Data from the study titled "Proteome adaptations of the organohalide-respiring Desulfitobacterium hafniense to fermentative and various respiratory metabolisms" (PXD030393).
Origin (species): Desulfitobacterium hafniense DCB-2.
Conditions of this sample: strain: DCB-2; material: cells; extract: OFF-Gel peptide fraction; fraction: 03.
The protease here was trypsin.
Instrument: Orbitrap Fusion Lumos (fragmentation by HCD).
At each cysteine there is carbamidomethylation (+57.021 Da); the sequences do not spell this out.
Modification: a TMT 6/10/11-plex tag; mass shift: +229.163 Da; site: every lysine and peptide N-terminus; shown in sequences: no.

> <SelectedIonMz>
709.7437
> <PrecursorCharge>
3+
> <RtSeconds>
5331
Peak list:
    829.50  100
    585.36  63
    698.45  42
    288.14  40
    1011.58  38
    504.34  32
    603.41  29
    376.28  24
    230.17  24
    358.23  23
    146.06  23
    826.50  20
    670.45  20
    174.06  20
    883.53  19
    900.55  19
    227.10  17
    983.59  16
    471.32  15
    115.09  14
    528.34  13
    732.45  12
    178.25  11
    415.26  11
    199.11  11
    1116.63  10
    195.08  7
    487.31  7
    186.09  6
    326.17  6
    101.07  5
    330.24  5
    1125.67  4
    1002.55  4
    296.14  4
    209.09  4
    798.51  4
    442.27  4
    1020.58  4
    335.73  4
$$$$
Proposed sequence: QLGGIQGQPW(+3.99)PEVQK, probability 0.90
Bonds covered: 13 of 14
Protein's organism: Desulfitobacterium hafniense
Stretches of unproven order: P9-W10
Peaks accounted for: 376.28 = y1 | 504.34 = y2 | 603.41 = y3 | 732.45 = y4 | 829.50 = y5 | 415.26 = y5^2+ | 1116.63 = y7 | 358.23 = b1 | 471.32 = b2 | 528.34 = b3 | 585.36 = b4 | 698.45 = b5 | 826.50 = b6 | 883.53 = b7 | 1011.58 = b8 | 487.31 = y2-NH3 | 1002.55 = y6-NH3 | 330.24 = a1 | 670.45 = a5 | 798.51 = a6 | 983.59 = a8 | 186.09 = int(QG) | 199.11 = int(PE-CO) | 209.09 = int(PE-H2O) | 227.10 = int(PE) | 288.14 = int(PW(+3.99)) | 326.17 = int(PEV) | 101.07 = imm. Q | 230.17 = tag ion